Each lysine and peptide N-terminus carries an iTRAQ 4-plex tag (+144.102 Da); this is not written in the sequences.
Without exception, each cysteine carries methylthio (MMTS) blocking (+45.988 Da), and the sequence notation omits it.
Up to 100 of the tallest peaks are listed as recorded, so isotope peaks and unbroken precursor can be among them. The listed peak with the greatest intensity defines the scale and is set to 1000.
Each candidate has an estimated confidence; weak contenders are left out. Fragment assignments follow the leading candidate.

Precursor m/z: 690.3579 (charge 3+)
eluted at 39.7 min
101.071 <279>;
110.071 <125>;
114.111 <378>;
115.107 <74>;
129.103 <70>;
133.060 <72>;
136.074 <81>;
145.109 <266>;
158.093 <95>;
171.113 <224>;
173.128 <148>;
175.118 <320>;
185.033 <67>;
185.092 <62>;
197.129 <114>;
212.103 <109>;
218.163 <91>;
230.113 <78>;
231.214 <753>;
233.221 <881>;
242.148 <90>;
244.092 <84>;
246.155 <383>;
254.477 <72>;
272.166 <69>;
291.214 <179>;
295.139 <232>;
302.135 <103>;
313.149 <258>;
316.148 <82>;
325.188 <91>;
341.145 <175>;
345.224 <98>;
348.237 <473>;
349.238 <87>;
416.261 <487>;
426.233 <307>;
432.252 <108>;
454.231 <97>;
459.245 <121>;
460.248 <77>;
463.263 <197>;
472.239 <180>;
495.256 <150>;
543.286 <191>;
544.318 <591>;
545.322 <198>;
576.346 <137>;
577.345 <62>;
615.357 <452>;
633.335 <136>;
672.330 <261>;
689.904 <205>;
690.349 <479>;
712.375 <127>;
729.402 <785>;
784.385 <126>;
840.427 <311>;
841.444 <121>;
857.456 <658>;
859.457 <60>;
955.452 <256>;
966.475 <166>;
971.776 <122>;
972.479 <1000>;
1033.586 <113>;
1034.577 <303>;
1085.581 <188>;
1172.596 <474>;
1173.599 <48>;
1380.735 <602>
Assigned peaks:
175.118	y1 +R
246.155	y2 +A
416.261	y4 +GL
544.318	y5 +Q
615.357	y6 +A
729.402	y7 +N
857.456	y8 +Q
972.479	y9 +D
543.286	y10++ +I
1172.596	y11 +S
784.385	b6
158.093	y1-NH3
712.375	y7-NH3
840.427	y8-NH3
955.452	y9-NH3
171.113	internal GL
185.092	internal PS
242.148	internal QL
244.092	internal DQ
295.139	internal PSQ-H2O
313.149	internal PSQ
316.148	internal SID
426.233	internal PSQL
101.071	imm Q
145.109	whole tag
114.111	reporter ion
115.107	reporter ion
545.322	y5 isotope
1173.599	y11 isotope
Best candidate: PTEPSQLSIDQNAQGLAR
Reliability: 0.90
Modified residues: only the fixed ones; Formula: C84[13C]3H145N26[15N]O31; Calculated monoisotopic mass: 2068.0671 Da; Mass error: -7.3 ppm; Bonds covered: 11 of 17; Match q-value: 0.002

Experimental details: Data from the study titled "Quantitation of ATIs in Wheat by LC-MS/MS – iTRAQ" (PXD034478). Species in the dataset: Triticum aestivum and Triticum turgidum subsp. durum. Cleaved with trypsin. Instrument = Q Exactive HF.